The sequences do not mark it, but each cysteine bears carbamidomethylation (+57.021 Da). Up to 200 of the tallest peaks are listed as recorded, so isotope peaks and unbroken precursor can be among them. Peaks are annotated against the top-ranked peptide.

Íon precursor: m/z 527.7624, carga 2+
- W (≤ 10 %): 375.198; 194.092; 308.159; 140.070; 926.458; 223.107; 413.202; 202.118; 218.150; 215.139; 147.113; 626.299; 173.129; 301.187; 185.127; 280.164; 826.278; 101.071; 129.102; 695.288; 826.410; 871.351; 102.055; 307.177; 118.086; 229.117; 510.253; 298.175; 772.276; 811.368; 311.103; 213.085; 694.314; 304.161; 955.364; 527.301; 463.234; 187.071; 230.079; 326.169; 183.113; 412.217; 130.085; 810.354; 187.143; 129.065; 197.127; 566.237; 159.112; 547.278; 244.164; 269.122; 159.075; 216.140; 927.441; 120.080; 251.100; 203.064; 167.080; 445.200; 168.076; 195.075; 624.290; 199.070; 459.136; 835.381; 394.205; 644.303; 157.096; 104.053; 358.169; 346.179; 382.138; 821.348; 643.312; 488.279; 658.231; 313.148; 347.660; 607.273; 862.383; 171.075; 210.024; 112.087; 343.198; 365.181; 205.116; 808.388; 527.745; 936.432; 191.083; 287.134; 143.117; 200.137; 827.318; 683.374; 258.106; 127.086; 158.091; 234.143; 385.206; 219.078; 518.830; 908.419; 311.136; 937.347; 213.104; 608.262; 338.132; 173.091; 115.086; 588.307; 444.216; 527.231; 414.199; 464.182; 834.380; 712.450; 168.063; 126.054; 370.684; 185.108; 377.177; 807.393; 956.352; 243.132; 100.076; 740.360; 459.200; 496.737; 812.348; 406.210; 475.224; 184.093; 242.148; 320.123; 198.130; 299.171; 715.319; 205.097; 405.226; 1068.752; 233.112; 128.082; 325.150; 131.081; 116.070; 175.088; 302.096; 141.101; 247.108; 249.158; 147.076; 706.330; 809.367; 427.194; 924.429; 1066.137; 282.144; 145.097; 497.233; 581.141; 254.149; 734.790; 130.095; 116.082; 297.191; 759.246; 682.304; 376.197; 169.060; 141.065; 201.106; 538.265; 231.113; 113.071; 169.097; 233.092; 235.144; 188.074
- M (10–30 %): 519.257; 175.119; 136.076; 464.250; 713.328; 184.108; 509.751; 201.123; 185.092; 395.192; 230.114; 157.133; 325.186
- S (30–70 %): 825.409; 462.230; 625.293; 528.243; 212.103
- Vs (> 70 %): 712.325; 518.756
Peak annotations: y1 +R 175.119, y2 +E 304.161, y3 +A 375.198, y4 +S 462.230, y5 +Y 625.293, y5^2 313.148, y6 +S 712.325, y7 +I 825.409, y8 +T 926.458, b2 +QT 230.114, b3 +I 343.198, y1-17 158.091, y2-17 287.134, y3-17 358.169, y4-18 444.216, y4-17 445.200, y4-17^2 223.107, y5-17 608.262, y6-18 694.314, y6-18^2 347.660, y7-18 807.393, y7-17 808.388, b2-18 212.103, b2-17 213.085, b3-18 325.186, b3-17 326.169, b4-18 412.217, a1 101.071, a2 202.118, precursor-18^2 518.756, int SA-28 131.081, int SA-18 141.065, int SA 159.075, int IS-28 173.129, int IS-18 183.113, int TI-28 187.143, int TI-18 197.127, int IS 201.123, int TI 215.139, int SY-18 233.092, int SY 251.100, int SYS-18 320.123, int SYS 338.132, Imm-E 102.055, Imm-R-17 112.087, Imm-Y 136.076, b2-18 13C 213.104, int TI 13C 216.140, y3 13C 376.197, y4 13C 463.234, precursor-18^2 13C 519.257, y5 13C 626.299, y6 13C 713.328, y7 13C 826.410
Best candidate: QTISYSAER, 99%
Calculated mass: 1053.5091 Da | Error: +1.1 ppm | Share of listed intensity explained: 57% | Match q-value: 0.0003 | Precursor neutral mass: 1053.510 Da | Residues whose order the peaks leave open: none

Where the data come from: The analysed material came from Marchantia polymorpha. Experimental condition: run type: fraction series; material: thallus with rhizoids; pooled conditions: Tak-1, Tak-2, Mpfer-1, Mpmri-1; extract: strong cation exchange fractionation; fraction: SCX fraction 5. Digestion: trypsin. Mass spectrometer: Q Exactive Plus. Fragmentation method: HCD.